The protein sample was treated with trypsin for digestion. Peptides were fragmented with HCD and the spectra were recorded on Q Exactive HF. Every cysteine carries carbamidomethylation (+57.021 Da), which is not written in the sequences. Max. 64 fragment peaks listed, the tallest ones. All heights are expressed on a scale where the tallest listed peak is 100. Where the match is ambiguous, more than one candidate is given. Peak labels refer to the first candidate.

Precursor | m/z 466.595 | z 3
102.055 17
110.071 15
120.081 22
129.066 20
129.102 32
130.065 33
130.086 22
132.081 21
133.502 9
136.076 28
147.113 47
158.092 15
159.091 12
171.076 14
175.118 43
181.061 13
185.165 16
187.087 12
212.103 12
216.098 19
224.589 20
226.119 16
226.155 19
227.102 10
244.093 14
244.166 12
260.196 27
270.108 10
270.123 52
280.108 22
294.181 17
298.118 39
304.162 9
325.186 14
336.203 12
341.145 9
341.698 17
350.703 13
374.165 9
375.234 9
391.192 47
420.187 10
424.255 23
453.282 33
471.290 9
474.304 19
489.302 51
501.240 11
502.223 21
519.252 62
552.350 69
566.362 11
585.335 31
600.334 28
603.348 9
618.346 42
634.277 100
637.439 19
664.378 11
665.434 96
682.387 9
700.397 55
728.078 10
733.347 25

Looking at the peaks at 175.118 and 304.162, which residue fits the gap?
The peaks are 129.044 apart, matching glutamate (E) with residue mass 129.043.

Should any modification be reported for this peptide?
Nope.

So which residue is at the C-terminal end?
Residue: arginine (R).

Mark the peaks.
634.277 y5; 665.434 b6; 552.350 b5; 519.252 y4; 391.192 y3; 175.118 y1; 453.282 b4; 733.347 y6; 424.255 int(PQVV); 502.223 y4-NH3; 226.155 b2; 637.439 a6; 102.055 imm. E; 158.092 y1-NH3; 325.186 int(PQV); 336.203 b3-H2O; 501.240 y4-H2O; 374.165 y3-NH3; 304.162 y2

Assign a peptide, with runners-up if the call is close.
KPQVVLVDQSER
Reliability: very high, 99%

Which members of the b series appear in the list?
b2, b4, b5 and b6.

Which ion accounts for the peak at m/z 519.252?
m/z: 519.252 | Ion: y4 | Description: the last 4 residues (QSER), charge 1+